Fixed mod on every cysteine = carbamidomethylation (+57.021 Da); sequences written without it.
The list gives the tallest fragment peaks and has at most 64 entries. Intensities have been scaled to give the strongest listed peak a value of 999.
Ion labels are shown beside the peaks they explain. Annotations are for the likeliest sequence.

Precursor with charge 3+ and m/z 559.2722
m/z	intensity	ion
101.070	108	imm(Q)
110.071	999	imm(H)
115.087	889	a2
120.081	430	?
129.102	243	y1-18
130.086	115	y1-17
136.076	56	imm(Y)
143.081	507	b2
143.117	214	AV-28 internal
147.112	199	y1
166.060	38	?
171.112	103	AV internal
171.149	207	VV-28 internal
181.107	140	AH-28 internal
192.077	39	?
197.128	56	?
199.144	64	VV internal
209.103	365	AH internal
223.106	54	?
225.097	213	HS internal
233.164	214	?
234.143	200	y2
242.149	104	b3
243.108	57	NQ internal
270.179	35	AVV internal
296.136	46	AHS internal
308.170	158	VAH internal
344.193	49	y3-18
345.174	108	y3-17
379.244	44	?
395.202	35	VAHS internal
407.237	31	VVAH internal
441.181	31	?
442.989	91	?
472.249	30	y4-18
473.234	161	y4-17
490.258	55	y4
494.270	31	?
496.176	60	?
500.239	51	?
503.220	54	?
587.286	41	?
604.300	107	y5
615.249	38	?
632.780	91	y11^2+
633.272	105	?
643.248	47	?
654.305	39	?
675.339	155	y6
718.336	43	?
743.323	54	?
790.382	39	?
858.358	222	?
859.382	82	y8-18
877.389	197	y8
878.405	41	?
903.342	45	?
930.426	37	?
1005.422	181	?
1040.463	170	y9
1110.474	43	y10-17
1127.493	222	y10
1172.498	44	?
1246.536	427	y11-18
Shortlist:
* AAVVAHSYSDANQQSK (confident)
Molecular formula: C70H110N22O26; Theoretical neutral mass: 1674.7962 Da; Precursor error: -0.8 ppm; Cleavages seen: 11 of 15; Source protein: Phosphoribosyltransferase domain-containing protein (HMPREF9195_02090, A0AA87TE91); Protein positions: 63-78; Measured neutral mass: 1674.795 Da; Order taken from the database: V4-A5, S9-D10

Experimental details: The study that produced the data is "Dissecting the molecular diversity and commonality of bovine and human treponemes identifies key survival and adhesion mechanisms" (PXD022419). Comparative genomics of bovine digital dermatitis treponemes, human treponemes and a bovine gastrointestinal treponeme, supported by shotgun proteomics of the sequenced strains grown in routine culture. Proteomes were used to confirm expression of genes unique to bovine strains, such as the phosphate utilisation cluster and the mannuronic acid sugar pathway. Recorded for this sample: material: cell pellet. The digesting enzyme was trypsin. Instrument used: Q Exactive.